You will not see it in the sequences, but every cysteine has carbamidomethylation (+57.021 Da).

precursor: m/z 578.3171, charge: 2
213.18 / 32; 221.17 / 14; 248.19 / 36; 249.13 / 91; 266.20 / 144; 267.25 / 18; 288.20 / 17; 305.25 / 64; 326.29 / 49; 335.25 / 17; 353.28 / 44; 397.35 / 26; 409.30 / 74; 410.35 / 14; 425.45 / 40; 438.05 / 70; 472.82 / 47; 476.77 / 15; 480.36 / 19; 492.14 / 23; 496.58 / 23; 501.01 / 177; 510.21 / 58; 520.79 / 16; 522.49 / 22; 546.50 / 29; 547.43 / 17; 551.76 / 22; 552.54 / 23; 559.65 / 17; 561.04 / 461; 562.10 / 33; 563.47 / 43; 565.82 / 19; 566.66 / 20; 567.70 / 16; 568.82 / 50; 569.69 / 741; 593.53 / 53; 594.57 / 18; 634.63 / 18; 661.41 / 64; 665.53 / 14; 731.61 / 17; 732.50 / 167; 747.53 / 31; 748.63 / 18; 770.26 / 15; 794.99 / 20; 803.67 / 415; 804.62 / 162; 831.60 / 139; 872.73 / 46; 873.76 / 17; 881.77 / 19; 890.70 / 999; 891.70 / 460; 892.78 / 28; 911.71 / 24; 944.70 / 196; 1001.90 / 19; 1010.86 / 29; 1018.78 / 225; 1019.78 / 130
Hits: {"HQSPIALSFR": "99%"}
Mods: none
Molecular formula: C52H82N16O14
Monoisotopic mass: 1154.6196 Da
Mass error: +0.0 ppm
Matched intensity: 68%
Cleavages seen: 6 of 9
Precursor neutral mass: 1154.620 Da
Residues whose order the peaks leave open: P4-I5, S8-R10
Fragment matches:
213.18 / 32 unknown; 221.17 / 14 unknown; 248.19 / 36 b2-H2O; 249.13 / 91 b2-NH3; 266.20 / 144 b2; 267.25 / 18 unknown; 288.20 / 17 unknown; 305.25 / 64 y2-NH3; 326.29 / 49 unknown; 335.25 / 17 unknown; 353.28 / 44 b3; 397.35 / 26 unknown; 409.30 / 74 y3; 410.35 / 14 y3 13C; 425.45 / 40 unknown; 438.05 / 70 unknown; 472.82 / 47 unknown; 476.77 / 15 unknown; 480.36 / 19 unknown; 492.14 / 23 unknown; 496.58 / 23 unknown; 501.01 / 177 y9-H2O++; 510.21 / 58 unknown; 520.79 / 16 unknown; 522.49 / 22 y4; 546.50 / 29 b5-NH3; 547.43 / 17 unknown; 551.76 / 22 unknown; 552.54 / 23 unknown; 559.65 / 17 unknown; 561.04 / 461 unknown; 562.10 / 33 unknown; 563.47 / 43 b5; 565.82 / 19 unknown; 566.66 / 20 unknown; 567.70 / 16 unknown; 568.82 / 50 unknown; 569.69 / 741 p-H2O++; 593.53 / 53 y5; 594.57 / 18 y5 13C; 634.63 / 18 unknown; 661.41 / 64 unknown; 665.53 / 14 unknown; 731.61 / 17 unknown; 732.50 / 167 unknown; 747.53 / 31 b7; 748.63 / 18 b7 13C; 770.26 / 15 unknown; 794.99 / 20 unknown; 803.67 / 415 y7; 804.62 / 162 y7 13C; 831.60 / 139 unknown; 872.73 / 46 y8-H2O; 873.76 / 17 y8-H2O 13C; 881.77 / 19 unknown; 890.70 / 999 y8; 891.70 / 460 y8 13C; 892.78 / 28 unknown; 911.71 / 24 unknown; 944.70 / 196 unknown; 1001.90 / 19 unknown; 1010.86 / 29 unknown; 1018.78 / 225 y9; 1019.78 / 130 y9 13C

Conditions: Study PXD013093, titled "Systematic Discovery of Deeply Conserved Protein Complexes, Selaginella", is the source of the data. Material from Selaginella moellendorffii was analysed. Sample conditions: run type: fraction series; material: green tissue; extract: native protein extract, size exclusion chromatography; fraction: SEC fraction 30. Proteins were digested with trypsin. Analysis was carried out on Orbitrap Fusion Lumos. Fragment tolerance: 0.5 m/z.